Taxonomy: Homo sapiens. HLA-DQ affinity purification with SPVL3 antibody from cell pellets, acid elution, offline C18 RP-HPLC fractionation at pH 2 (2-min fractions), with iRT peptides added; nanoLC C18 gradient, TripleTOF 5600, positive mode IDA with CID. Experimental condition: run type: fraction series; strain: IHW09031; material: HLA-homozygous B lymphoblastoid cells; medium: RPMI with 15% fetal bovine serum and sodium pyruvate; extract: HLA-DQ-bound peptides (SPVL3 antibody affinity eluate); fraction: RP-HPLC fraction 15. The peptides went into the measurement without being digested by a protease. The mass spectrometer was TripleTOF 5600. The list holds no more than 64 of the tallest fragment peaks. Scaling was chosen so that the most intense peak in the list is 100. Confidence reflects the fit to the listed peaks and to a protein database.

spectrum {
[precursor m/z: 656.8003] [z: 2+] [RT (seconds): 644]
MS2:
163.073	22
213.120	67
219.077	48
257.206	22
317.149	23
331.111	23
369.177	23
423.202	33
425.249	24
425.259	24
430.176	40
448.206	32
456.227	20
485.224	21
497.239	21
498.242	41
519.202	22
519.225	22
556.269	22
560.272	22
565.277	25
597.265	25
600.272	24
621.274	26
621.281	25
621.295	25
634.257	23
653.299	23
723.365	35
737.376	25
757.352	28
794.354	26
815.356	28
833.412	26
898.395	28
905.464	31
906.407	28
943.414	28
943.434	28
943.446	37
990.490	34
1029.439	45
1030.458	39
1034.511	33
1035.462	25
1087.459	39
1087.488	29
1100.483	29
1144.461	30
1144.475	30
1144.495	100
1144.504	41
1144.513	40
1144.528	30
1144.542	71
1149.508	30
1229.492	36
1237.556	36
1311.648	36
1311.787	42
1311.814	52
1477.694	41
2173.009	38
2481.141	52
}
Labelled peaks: 213.120 (y2 +PP); 815.356 (y7); 943.434 (y9 +GA); 1030.458 (y10 +S); 1087.488 (y11 +G); 1144.504 (y12 +G); 621.281 (y13(2+) +P); 498.242 (b7); 485.224 (b11(2+)); 1100.483 (b12 +M)
Matches: {"APGGSGAGEERMPP": 0.99}
Modified residues: none
Chemical formula: C53H85N17O20S
Precursor mass error: -1.3 ppm
Intensity explained: 17%
Backbone bonds with an ion: 8 of 13
Species: Homo sapiens
Neutral mass: 1311.586 Da
Order not fixed by the main ion series: G6-A7, G8-R11